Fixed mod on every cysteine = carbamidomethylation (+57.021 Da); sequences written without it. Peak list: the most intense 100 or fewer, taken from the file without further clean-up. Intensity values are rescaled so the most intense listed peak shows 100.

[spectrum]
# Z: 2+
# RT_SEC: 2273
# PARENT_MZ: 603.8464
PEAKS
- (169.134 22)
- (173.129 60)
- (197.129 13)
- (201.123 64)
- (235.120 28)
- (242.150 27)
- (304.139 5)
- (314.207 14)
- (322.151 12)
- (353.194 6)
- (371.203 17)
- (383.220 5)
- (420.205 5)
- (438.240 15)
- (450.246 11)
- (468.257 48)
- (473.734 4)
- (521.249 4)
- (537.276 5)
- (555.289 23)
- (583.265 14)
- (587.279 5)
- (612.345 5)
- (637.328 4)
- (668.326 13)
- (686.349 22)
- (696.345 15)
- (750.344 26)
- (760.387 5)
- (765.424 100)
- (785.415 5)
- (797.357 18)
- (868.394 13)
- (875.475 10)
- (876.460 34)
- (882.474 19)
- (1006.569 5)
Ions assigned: 173.129 (a2), 201.123 (b2), 235.120 (int PH), 242.150 (int IQ), 304.139 (int SPH-H2O), 314.207 (b3), 322.151 (int SPH), 353.194 (y3-H2O), 371.203 (y3), 383.220 (y7++), 438.240 (y8-H2O++), 450.246 (y4-H2O), 468.257 (y4), 537.276 (y5-H2O), 555.289 (y5), 765.424 (y7), 875.475 (y8-H2O), 876.460 (y8-NH3), 1006.569 (y9)
Proposed sequence: SLIQPISPHSK - near certain, 99%
Chemical formula: C54H91N15O16; Theoretical neutral mass: 1205.6768 Da; Mass error: +1.2 ppm; Intensity explained: 70%; Backbone bonds with an ion: 6 of 10; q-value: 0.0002; From protein: Alpha-2-macroglobulin isoform X1 (LOC106612536, A0ABM3FAW8); Residues: 459-469; Observed mass: 1205.678 Da; Peptide ends: one end was not made by the enzyme

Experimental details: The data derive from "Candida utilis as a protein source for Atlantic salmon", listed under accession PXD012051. The sample was taken from Salmo salar. Conditions of this sample: material: blood plasma. Enzyme used for proteolysis: trypsin. Spectra from Q Exactive.